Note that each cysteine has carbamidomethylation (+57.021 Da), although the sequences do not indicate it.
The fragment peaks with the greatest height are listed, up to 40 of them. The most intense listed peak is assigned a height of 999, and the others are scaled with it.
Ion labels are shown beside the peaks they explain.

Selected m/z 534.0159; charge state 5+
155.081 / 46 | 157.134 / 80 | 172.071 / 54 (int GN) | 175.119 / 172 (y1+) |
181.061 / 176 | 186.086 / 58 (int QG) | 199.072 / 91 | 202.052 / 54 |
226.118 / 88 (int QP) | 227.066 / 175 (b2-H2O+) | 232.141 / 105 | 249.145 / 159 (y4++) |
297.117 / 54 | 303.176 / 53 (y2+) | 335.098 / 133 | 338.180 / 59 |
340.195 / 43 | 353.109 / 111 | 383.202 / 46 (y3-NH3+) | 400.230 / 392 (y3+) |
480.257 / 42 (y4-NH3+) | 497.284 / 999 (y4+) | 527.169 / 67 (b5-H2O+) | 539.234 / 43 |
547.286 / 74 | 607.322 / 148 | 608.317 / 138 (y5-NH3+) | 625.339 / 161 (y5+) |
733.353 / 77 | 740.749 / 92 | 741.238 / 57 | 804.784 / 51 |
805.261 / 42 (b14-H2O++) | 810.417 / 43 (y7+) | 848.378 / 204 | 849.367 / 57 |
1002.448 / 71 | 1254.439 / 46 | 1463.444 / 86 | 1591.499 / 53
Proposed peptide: EDGNEEDKENQGDETQGQQPPQR and a calcium ion in place of two protons (+37.947 Da), position not fixed by the fragments
Confidence: 40%
Alternatives: another sequence or form (prob. 60%)

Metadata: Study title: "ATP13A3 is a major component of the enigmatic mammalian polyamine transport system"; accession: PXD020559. Species: Cricetulus griseus. The digestion used trypsin. MS/MS acquired on Q Exactive HF. Fragment m/z values are singly charged equivalents where a charge could be assigned, and as recorded otherwise.